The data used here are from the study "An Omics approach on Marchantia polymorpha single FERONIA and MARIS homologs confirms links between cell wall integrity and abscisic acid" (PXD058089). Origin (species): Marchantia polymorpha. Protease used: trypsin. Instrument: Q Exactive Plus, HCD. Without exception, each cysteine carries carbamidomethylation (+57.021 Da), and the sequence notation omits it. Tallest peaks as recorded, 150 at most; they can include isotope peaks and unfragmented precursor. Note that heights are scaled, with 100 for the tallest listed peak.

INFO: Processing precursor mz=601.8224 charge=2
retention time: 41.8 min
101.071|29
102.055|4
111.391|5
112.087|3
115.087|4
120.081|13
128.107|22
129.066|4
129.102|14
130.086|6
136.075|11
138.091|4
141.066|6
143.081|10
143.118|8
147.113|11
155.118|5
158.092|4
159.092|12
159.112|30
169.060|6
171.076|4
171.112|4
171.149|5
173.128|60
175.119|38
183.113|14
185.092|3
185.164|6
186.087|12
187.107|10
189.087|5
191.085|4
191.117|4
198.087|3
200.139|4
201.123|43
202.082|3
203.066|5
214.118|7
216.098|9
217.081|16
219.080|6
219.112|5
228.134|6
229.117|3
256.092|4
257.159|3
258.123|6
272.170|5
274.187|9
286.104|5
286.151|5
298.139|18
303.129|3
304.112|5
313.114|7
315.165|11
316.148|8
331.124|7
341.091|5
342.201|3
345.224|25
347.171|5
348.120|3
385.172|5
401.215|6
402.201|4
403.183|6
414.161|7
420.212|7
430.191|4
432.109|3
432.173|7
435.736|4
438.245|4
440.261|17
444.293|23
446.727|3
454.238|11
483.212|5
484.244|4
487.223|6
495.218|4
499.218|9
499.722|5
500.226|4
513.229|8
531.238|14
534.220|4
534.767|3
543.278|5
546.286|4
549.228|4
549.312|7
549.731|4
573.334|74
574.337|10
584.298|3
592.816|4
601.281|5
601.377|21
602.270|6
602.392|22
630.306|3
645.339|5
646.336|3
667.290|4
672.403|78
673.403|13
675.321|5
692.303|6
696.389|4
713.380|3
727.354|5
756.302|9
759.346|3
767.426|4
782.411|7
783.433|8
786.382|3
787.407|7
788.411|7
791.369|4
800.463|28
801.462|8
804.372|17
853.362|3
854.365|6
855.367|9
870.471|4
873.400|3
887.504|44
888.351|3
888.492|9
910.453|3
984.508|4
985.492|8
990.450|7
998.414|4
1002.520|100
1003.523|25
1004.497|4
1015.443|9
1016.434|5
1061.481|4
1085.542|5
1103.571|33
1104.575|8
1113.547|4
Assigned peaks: 101.071 is Imm-Q, 102.055 is Imm-E, 112.087 is Imm-R-NH3, 143.118 is int. VA-CO, 158.092 is y1-NH3, 171.112 is int. VA, 173.128 is a2, 175.119 is y1, 183.113 is b2-H2O, 189.087 is int. TD-CO, 198.087 is int. SQ-H2O, 200.139 is int. QV-CO, 201.123 is b2, 203.066 is int. DS, 216.098 is int. SQ, 217.081 is int. TD, 228.134 is int. QV, 229.117 is int. VE, 257.159 is y2-NH3, 274.187 is y2, 286.104 is int. TDS-H2O, 298.139 is b3-H2O, 304.112 is int. TDS, 313.114 is int. DSQ-H2O, 315.165 is int. SQV, 316.148 is b3, 331.124 is int. DSQ, 345.224 is y3, 385.172 is b4-H2O, 403.183 is b4, 430.191 is int. DSQV, 432.173 is int. TDSQ, 435.736 is y8-NH3^2, 444.293 is y4, 513.229 is b5-H2O, 531.238 is b5, 543.278 is y10-H2O^2, 573.334 is y5, 574.337 is y5 iso1, 592.816 is prec-H2O^2, 630.306 is b6, 672.403 is y6, 673.403 is y6 iso1, 759.346 is b7, 783.433 is y7-NH3, 800.463 is y7, 801.462 is y7 iso1, 870.471 is y8-NH3, 984.508 is y9-H2O, 985.492 is y9-NH3, 1002.520 is y9, 1003.523 is y9 iso1, 1103.571 is y10, 1104.575 is y10 iso1
Top candidate: VTDSQVEVAVR, probability 99%
Chemical formula: C50H87N15O19 | Theoretical neutral mass: 1201.6303 Da | Mass error: -0.0 ppm | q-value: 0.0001 | Source protein: Uncharacterized protein (AXG93_1712s1150, A0A176VYW6) | Protein positions: 297-307 | Taxon: Marchantia polymorpha | Order taken from the database: none